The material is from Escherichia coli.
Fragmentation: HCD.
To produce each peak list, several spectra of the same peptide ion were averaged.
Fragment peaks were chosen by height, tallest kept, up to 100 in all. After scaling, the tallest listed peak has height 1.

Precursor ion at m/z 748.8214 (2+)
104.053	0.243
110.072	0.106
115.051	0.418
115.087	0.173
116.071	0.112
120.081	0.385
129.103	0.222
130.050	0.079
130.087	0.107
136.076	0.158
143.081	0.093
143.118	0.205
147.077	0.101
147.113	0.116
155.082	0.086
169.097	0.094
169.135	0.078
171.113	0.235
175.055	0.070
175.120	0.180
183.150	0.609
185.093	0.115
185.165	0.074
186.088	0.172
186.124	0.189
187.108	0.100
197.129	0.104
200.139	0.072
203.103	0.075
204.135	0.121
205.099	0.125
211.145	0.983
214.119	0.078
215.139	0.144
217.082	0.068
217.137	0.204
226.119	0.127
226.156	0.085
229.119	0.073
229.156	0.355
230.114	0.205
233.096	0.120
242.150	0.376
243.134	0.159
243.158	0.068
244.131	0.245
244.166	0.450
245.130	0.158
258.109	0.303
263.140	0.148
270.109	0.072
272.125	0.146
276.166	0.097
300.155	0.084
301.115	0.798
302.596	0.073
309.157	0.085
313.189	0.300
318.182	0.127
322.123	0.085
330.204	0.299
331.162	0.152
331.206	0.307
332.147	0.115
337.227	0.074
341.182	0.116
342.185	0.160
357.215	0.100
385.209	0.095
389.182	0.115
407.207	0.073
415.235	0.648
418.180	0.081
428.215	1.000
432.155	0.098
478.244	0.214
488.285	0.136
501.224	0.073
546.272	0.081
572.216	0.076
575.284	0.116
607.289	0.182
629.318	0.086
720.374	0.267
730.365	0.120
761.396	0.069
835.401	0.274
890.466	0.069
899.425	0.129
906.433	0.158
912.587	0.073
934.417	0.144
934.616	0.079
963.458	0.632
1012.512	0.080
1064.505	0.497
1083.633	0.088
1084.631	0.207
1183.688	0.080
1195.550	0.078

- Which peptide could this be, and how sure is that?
  #1 AAD(+43.99)MTGADIEAMTR - 0.99

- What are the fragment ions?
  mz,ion
104.05,M immonium
115.09,a2+
143.08,b2+
175.12,y1+
276.17,y2+
407.21,y3+
478.24,y4+
607.29,y5+
720.37,y6+
835.40,y7+
906.43,y8+
963.46,y9+
1064.51,y10+
1195.55,y11+

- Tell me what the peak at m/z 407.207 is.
  The peak at m/z 407.207 belongs to y3+, i.e. the last 3 residues (MTR), charge 1+.